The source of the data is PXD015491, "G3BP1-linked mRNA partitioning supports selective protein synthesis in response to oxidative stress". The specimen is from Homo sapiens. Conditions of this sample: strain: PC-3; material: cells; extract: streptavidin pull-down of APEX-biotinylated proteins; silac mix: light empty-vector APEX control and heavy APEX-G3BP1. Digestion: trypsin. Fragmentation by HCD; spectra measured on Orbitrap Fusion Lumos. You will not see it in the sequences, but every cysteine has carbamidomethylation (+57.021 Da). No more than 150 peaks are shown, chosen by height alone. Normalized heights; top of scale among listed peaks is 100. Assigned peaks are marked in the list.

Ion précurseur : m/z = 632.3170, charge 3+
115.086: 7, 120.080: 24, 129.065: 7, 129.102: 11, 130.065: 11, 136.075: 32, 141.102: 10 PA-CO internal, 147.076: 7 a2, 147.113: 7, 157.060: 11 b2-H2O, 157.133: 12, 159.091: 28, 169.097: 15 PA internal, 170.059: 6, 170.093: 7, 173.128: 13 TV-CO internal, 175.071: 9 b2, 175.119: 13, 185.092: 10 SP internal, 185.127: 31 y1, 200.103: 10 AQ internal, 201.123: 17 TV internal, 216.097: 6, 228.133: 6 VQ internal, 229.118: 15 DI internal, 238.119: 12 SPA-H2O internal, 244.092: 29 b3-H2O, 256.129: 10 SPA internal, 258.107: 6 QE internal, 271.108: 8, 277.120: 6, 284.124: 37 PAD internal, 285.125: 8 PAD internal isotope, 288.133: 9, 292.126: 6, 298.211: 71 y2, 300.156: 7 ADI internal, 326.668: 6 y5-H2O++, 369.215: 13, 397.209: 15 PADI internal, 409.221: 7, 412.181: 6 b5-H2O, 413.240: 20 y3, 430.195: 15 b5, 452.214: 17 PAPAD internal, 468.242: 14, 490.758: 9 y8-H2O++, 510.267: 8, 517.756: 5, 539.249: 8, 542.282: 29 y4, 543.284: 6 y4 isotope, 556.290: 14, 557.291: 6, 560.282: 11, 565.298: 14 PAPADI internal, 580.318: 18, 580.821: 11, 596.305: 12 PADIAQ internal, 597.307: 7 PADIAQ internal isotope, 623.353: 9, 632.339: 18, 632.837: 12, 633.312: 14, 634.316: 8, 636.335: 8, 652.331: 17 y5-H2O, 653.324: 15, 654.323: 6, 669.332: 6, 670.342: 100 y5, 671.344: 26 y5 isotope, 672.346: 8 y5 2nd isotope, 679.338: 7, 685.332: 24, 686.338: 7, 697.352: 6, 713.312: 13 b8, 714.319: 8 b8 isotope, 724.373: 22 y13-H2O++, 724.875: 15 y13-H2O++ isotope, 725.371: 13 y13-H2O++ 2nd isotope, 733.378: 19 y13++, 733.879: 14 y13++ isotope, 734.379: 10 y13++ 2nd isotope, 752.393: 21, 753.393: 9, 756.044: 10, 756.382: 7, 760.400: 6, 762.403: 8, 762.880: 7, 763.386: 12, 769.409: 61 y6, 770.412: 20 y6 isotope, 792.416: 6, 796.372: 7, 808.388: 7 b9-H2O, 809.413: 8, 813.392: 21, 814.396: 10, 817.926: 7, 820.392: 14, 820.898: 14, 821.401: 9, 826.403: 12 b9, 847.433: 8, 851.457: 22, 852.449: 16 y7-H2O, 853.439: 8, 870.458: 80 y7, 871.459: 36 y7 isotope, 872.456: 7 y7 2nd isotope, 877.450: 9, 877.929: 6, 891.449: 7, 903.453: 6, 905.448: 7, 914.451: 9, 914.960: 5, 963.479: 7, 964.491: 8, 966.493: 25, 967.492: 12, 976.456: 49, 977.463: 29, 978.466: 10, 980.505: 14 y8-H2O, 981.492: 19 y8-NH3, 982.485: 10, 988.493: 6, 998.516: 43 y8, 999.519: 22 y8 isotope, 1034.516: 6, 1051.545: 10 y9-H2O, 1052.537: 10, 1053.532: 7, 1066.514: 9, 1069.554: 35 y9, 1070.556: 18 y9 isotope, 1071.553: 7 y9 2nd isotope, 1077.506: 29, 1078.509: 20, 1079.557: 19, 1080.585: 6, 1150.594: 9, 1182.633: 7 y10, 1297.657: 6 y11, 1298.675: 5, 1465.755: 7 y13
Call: SSSPAPADIAQTVQEDLR[+10.0083]
Conf.: high, 99%
Competing matches: nothing close
PTMs: a heavy SILAC label on R18
Formula: C72[13C]6H129N19[15N]4O31
Theoretical neutral mass: 1893.9308 Da
Precursor mass error: -0.8 ppm
Matched intensity: 54%
Backbone bonds with an ion: 13 of 17
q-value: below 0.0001
Protein: Ras GTPase-activating protein-binding protein 1 (G3BP1, Q13283)
Protein positions: 230-247
Protein's organism: Homo sapiens
Order taken from the database: S3-A5, P6-A7